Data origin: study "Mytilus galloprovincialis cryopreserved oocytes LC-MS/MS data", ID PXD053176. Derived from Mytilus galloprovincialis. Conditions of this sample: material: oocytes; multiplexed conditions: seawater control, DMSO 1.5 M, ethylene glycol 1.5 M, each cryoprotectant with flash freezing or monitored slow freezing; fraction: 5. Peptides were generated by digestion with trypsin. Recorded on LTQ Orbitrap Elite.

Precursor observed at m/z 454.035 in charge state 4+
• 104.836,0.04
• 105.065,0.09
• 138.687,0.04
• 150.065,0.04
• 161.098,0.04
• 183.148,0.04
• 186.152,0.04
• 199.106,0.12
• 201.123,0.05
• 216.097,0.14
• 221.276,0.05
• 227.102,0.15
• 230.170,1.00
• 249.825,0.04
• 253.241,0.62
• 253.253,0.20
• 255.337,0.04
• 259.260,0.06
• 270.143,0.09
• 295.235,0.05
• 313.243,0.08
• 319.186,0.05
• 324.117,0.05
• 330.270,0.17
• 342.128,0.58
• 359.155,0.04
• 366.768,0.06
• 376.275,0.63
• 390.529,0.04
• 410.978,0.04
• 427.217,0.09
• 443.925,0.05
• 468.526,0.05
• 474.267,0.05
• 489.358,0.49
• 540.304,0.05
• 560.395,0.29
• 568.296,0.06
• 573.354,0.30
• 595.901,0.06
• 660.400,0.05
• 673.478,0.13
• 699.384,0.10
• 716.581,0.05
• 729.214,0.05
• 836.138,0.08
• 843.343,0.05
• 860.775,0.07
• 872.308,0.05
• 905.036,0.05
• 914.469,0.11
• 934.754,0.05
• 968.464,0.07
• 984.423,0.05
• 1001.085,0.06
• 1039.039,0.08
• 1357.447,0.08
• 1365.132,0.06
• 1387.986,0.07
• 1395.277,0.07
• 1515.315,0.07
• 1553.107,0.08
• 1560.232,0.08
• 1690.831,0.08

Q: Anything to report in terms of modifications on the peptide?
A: The answer is yes: a TMT 6/10/11-plex tag on K3 and a TMT 6/10/11-plex tag on K12.

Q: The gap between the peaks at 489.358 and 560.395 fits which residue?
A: The residue mass of alanine (A) is 71.037, which matches the gap of 71.037.

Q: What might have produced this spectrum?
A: SQK(+229.16)PEDLILALK(+229.16) [confident]

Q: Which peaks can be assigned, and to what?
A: b2 = 216.10, whole tag = 230.17, internal PED-H2O = 324.12, internal PED = 342.13, y1 = 376.28, y2 = 489.36, y3 = 560.40, internal PEDLI = 568.30, b3 = 573.35, y4 = 673.48, internal K(+229.16)PED = 699.38, b6 = 914.47

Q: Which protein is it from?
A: Vitellogenin (MGAL_10B083961, A0A8B6F3S5), residues 569 to 580.

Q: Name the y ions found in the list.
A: y1, y2, y3 and y4.